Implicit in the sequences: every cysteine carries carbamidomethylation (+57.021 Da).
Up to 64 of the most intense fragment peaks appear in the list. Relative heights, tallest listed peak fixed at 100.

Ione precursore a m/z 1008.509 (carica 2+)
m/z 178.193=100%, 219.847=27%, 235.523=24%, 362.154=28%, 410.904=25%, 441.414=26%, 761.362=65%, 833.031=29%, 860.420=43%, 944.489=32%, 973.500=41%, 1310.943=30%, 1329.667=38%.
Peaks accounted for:
761.362 y7
860.420 y8 +V
973.500 y9 +L
1329.667 y12 +DQL
First choice: SWSVNLDQLLVSAGDQQR
ID confidence: possible, 60%
Measured neutral mass: 2015.003 Da

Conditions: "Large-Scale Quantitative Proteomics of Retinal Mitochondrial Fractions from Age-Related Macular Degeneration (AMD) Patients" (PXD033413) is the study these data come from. The sample is from Homo sapiens. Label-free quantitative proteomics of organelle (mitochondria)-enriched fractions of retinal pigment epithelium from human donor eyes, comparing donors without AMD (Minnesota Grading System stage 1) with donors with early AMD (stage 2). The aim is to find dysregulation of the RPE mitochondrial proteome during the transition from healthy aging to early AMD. Sample details: material: retinal pigment epithelium, organelle-enriched fraction; clinical group: early AMD (Minnesota Grading System stage 2). Proteins were proteolysed with trypsin. The experiment used Orbitrap Fusion Lumos as its mass spectrometer.